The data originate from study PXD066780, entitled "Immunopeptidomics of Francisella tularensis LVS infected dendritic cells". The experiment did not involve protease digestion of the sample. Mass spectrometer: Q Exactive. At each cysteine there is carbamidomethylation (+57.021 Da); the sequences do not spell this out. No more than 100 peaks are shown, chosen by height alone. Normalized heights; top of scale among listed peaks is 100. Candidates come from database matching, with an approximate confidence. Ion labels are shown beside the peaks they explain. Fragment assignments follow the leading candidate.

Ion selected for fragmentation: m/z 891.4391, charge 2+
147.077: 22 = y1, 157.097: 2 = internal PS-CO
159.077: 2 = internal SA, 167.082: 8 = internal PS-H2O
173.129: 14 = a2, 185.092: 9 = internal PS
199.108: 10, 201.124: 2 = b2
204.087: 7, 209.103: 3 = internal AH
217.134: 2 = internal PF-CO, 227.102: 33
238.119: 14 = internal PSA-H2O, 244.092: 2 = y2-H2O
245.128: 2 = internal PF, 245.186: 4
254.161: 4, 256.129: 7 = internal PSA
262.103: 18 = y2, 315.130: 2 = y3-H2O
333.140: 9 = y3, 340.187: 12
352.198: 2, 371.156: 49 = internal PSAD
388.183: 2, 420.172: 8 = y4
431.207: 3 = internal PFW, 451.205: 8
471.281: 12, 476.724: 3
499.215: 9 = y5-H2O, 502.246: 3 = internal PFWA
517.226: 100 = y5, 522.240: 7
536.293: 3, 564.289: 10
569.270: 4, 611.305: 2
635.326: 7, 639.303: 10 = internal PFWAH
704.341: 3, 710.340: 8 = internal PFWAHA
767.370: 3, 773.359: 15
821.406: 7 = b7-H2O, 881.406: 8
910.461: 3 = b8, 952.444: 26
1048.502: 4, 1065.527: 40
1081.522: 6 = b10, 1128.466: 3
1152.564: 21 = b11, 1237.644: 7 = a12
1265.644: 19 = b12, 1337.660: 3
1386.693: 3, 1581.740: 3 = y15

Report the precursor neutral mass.
1780.864 Da [(m/z − 1.00728) × 2].

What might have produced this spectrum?
TVPFWAHAGNAIPSADQ
Certainty: 99%
Lower-ranked matches: none found

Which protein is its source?
Protein ERGIC-53 (Lman1, Q9D0F3, Mus musculus), residues 71 to 87.

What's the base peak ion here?
m/z 517.226 corresponds to y5, i.e. the last 5 residues (PSADQ), charge 1+.